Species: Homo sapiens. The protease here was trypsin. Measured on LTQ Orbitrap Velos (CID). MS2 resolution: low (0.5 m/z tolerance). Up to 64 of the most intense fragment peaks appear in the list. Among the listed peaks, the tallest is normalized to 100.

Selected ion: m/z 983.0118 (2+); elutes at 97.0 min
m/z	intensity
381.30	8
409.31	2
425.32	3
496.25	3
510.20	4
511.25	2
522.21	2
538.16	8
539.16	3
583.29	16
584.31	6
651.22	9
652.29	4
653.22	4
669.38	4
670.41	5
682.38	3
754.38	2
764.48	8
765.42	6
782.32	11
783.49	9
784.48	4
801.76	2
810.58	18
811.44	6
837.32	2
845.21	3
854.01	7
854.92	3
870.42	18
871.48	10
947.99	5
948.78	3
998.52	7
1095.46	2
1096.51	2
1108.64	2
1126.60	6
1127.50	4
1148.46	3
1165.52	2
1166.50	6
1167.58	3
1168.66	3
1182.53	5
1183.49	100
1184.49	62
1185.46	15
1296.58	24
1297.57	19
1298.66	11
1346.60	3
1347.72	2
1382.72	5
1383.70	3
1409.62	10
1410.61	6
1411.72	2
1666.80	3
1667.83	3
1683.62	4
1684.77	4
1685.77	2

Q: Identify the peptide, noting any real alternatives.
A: EESPLLIGQQSTVSDVPR[Label:13C(6)15N(4)]
Match confidence: 99%

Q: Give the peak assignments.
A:
- y3, 381.30
- b4-18, 425.32
- y4, 496.25
- b5-18, 538.16
- b5-18 iso1, 539.16
- y5, 583.29
- y5 iso1, 584.31
- b6-18, 651.22
- b6-18 iso1, 652.29
- b6, 669.38
- y6, 682.38
- a7, 754.38
- b7-18, 764.48
- b7, 782.32
- y15^2, 810.58
- y16^2, 854.01
- y8, 870.42
- y8 iso1, 871.48
- y9, 998.52
- b10, 1095.46
- y10-18, 1108.64
- y10, 1126.60
- y10 iso1, 1127.50
- y11-17, 1166.50
- y11-17 iso1, 1167.58
- b11, 1182.53
- y11, 1183.49
- y11 iso1, 1184.49
- y12, 1296.58
- y12 iso1, 1297.57
- b13, 1382.72
- b13 iso1, 1383.70
- y13, 1409.62
- y13 iso1, 1410.61
- b16-17, 1666.80
- b16-17 iso1, 1667.83

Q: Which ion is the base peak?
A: m/z 1183.49 is assigned as y11, that is, the last 11 residues (GQQSTVSDVPR), charge 1+.

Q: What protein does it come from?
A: Fibronectin (FN1, P02751), residues 1526 to 1543.